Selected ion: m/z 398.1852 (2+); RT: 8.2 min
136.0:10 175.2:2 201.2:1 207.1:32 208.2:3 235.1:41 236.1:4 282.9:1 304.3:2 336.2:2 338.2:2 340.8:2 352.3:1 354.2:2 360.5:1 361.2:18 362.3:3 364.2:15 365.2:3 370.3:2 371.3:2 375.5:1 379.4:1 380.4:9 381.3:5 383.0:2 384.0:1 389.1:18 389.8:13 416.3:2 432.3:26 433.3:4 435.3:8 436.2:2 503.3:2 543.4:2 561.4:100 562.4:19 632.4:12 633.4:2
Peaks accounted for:
mz,ion
175.2,y1
304.3,y2
361.2,y3
432.3,y4
561.4,y5
632.4,y6
235.1,b2
364.2,b3
435.3,b4
543.4,y5-H2O
207.1,a2
389.1,parent-H2O 2+
362.3,y3 M+1
365.2,b3 M+1
433.3,y4 M+1
436.2,b4 M+1
562.4,y5 M+1
633.4,y6 M+1
Leading candidate: YAEAGQ[+0.9840]R
P(correct): 99%
Modified residues: deamidation on Q6
Molecular formula: C33H50N10O13
Mass error: -0.0 ppm
Explained intensity: 81%
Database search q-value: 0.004

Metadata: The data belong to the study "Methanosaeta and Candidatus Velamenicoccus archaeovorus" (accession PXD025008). The sample: run type: fraction series; organism: Methanosaeta and Candidatus Velamenicoccus archaeovorus (enrichment culture); material: cells; medium: methanogenic medium with limonene as carbon source; fraction: gel slice 01. Proteins were digested with trypsin. How were the spectra acquired? On LTQ Orbitrap Velos, using CID. MS2 resolution: low (0.5 m/z tolerance).